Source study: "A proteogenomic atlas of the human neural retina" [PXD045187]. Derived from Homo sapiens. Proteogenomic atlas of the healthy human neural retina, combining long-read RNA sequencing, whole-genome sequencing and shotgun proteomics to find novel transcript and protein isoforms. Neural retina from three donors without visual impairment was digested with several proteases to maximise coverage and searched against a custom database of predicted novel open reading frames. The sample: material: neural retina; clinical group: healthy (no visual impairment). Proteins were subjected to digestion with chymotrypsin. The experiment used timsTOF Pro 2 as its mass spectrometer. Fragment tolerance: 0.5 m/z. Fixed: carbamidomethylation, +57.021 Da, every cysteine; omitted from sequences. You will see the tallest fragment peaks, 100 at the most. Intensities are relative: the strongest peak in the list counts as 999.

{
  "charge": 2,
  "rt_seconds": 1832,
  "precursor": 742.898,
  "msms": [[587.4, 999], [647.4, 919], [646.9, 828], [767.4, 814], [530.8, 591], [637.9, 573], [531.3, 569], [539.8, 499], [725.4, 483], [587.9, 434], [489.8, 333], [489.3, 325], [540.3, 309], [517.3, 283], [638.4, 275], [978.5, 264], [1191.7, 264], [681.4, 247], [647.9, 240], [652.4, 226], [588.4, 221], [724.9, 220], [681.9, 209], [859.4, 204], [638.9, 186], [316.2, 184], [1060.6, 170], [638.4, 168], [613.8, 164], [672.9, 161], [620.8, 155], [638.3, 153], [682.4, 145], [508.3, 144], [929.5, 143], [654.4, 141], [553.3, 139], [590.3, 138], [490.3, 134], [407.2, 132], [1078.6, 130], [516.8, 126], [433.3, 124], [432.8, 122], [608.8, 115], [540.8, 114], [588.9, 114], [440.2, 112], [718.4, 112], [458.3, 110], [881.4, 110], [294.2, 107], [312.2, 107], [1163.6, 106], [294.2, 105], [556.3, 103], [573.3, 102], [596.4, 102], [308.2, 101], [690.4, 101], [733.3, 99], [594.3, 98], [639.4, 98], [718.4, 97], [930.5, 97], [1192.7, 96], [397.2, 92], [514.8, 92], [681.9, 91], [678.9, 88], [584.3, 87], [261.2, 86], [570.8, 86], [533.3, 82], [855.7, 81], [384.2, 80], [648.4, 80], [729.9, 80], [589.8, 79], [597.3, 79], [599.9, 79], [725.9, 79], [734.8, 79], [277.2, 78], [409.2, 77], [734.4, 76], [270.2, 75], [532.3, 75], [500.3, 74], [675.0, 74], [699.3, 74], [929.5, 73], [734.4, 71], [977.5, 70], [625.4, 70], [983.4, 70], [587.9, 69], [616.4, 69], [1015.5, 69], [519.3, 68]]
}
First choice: RIPADVDPLTITSS (99%)
Modifications: none; Chemical formula: C64H109N17O23; Theoretical neutral mass: 1483.7882 Da; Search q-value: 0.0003; Source protein: Alpha-crystallin B chain (CRYAB, P02511); Neutral mass: 1483.781 Da; Stretches of unproven order: R1-I2, P3-D5, P8-L9
Peak annotations:
| m/z | ion |
|---|---|
| 270.2 | b2+ |
| 277.2 | y3-NH3+ |
| 294.2 | y3+ |
| 407.2 | y4+ |
| 489.3 | b9++ |
| 508.3 | y5+ |
| 539.8 | b10++ |
| 553.3 | b5+ |
| 646.9 | b12++ |
| 652.4 | b6+ |
| 718.4 | y7+ |
| 767.4 | b7+ |
| 977.5 | b9+ |
| 1060.6 | b10-H2O+ |
| 1078.6 | b10+ |
| 1191.7 | b11+ |
| 1192.7 | b11+ isotope |